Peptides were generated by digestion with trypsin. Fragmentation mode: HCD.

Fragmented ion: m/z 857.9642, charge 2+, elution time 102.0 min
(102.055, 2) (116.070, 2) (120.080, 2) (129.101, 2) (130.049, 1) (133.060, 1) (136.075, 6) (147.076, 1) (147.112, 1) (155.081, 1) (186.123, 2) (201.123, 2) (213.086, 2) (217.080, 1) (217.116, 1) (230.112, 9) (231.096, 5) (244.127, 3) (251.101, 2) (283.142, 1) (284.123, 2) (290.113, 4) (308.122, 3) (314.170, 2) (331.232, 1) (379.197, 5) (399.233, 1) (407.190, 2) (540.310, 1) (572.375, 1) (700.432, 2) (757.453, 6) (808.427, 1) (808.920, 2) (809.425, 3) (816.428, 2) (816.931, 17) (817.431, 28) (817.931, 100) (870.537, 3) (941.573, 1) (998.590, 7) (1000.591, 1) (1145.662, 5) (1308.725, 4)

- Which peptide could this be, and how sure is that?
  YSGVYFGAIGGAGALLAK
P(correct): 0.99
Alternatives: none close

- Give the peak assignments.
  y1 at 147.112; y3 at 331.232; y6 at 572.375; y8 at 700.432; y9 at 757.453; y10 at 870.537; y11 at 941.573; y12 at 998.590; y13 at 1145.662; y14 at 1308.725; b2 at 251.101; b3 at 308.122; b4 at 407.190; y1-H2O at 129.101; y2-NH3 at 201.123; b3-H2O at 290.113; a4 at 379.197; int. SGV at 244.127; F immonium at 120.080; Y immonium at 136.075

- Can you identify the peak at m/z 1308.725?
  Peak m/z 1308.725 -> y14: the last 14 residues (YFGAIGGAGALLAK), charge 1+.

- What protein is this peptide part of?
  Fe-S-containing hydro-lyase (GXM18_18345, A0ABX6JAV7), residues 116 to 133.